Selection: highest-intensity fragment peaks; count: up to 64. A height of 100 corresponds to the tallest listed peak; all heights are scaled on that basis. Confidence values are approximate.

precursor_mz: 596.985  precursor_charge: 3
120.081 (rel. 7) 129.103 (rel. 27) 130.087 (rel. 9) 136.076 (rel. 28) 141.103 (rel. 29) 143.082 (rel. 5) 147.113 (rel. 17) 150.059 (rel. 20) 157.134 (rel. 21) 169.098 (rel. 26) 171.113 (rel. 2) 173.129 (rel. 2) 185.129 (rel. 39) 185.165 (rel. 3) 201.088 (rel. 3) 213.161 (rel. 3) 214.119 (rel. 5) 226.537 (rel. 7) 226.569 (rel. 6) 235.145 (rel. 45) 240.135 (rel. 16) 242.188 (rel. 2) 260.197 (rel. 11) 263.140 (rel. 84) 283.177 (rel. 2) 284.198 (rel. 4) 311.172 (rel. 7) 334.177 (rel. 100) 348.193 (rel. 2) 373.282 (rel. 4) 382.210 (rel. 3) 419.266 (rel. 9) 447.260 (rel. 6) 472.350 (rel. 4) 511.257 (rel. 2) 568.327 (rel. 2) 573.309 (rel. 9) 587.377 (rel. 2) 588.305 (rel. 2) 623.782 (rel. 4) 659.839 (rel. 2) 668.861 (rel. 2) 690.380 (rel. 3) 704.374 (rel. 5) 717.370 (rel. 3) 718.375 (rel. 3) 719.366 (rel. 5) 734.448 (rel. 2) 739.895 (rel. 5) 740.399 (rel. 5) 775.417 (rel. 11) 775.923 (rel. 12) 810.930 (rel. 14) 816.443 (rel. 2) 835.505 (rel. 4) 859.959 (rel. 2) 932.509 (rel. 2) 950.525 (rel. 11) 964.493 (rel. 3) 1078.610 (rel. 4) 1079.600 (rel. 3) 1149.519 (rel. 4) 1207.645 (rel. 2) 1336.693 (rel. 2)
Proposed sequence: APAAAAEEKDTFDVLLK 99%
Calculated mass: 1787.9305 Da
Matched intensity: 37%
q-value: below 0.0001
Measured neutral mass: 1787.933 Da
Specificity: one end was not made by the enzyme
Peak assignments:
120.081 (rel. 7) [immonium F] 129.103 (rel. 27) [y1-H2O+] 130.087 (rel. 9) [y1-NH3+] 136.076 (rel. 28) [n/a] 141.103 (rel. 29) [a2+] 143.082 (rel. 5) [n/a] 147.113 (rel. 17) [y1+] 150.059 (rel. 20) [n/a] 157.134 (rel. 21) [n/a] 169.098 (rel. 26) [b2+] 171.113 (rel. 2) [n/a] 173.129 (rel. 2) [n/a] 185.129 (rel. 39) [n/a] 185.165 (rel. 3) [n/a] 201.088 (rel. 3) [n/a] 213.161 (rel. 3) [n/a] 214.119 (rel. 5) [internal AAA] 226.537 (rel. 7) [n/a] 226.569 (rel. 6) [n/a] 235.145 (rel. 45) [n/a] 240.135 (rel. 16) [b3+] 242.188 (rel. 2) [y2-H2O+] 260.197 (rel. 11) [y2+] 263.140 (rel. 84) [n/a] 283.177 (rel. 2) [a4+] 284.198 (rel. 4) [n/a] 311.172 (rel. 7) [b4+] 334.177 (rel. 100) [n/a] 348.193 (rel. 2) [n/a] 373.282 (rel. 4) [y3+] 382.210 (rel. 3) [b5+] 419.266 (rel. 9) [n/a] 447.260 (rel. 6) [n/a] 472.350 (rel. 4) [y4+] 511.257 (rel. 2) [n/a] 568.327 (rel. 2) [n/a] 573.309 (rel. 9) [y16+++] 587.377 (rel. 2) [y5+] 588.305 (rel. 2) [n/a] 623.782 (rel. 4) [n/a] 659.839 (rel. 2) [n/a] 668.861 (rel. 2) [y11++] 690.380 (rel. 3) [n/a] 704.374 (rel. 5) [y12++] 717.370 (rel. 3) [n/a] 718.375 (rel. 3) [n/a] 719.366 (rel. 5) [n/a] 734.448 (rel. 2) [y6+] 739.895 (rel. 5) [y13++] 740.399 (rel. 5) [y13++ 13C] 775.417 (rel. 11) [y14++] 775.923 (rel. 12) [y14++ 13C] 810.930 (rel. 14) [y15++] 816.443 (rel. 2) [n/a] 835.505 (rel. 4) [n/a] 859.959 (rel. 2) [n/a] 932.509 (rel. 2) [y8-H2O+] 950.525 (rel. 11) [y8+] 964.493 (rel. 3) [n/a] 1078.610 (rel. 4) [y9+] 1079.600 (rel. 3) [n/a] 1149.519 (rel. 4) [n/a] 1207.645 (rel. 2) [n/a] 1336.693 (rel. 2) [y11+]

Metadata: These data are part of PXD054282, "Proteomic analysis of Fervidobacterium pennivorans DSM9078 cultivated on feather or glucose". The specimen is from Fervidobacterium pennivorans DSM 9078. Sample conditions: strain: DSM 9078; genome: CP003260. Cleaved with trypsin. The spectra were recorded on Orbitrap Exploris 480.